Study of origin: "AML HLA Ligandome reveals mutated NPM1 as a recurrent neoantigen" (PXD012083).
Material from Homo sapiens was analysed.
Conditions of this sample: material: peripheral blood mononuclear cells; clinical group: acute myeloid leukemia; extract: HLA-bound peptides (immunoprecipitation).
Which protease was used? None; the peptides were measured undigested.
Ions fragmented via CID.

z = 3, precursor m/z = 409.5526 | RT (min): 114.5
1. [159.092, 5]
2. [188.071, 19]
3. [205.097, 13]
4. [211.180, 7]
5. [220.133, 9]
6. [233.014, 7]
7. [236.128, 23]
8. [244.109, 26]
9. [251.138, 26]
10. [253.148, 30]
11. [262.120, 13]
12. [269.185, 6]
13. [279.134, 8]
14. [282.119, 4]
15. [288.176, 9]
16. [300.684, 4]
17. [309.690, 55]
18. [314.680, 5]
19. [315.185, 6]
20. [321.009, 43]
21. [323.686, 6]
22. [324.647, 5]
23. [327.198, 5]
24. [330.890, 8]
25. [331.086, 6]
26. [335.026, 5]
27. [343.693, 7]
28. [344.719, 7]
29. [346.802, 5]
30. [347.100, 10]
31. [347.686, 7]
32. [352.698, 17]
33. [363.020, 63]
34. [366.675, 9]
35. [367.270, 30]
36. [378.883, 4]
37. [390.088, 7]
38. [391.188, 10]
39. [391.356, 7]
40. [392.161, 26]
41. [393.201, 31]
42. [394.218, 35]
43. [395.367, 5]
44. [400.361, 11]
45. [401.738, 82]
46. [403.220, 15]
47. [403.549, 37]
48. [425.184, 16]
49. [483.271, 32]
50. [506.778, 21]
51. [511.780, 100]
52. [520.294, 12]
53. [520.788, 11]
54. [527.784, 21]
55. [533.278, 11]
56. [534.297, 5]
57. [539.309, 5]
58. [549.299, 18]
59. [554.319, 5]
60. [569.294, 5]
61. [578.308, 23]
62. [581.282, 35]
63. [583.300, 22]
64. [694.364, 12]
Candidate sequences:
- ATRGFIRYGW (confidence 99%)
Modifications: none | Calculated mass: 1225.6356 Da | Mass error: +0.3 ppm | Bonds covered: 7 of 9 | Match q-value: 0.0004 | Organism: Homo sapiens | Observed mass: 1225.636 Da | Order taken from the database: R3-F5
Fragment assignments: 511.780 b9²⁺ | 401.738 b7²⁺ | 403.549 prec-H2O³⁺ | 581.282 y4 | 483.271 b8²⁺ | 244.109 y2-H2O | 578.308 y9²⁺ | 527.784 y8²⁺ | 425.184 y3 | 262.120 y2 | 205.097 y1 | 694.364 y5 | 533.278 b5 | 347.686 y5²⁺ | 323.686 b6²⁺ | 159.092 imm W | 569.294 y9-H2O²⁺ | 314.680 b6-H2O²⁺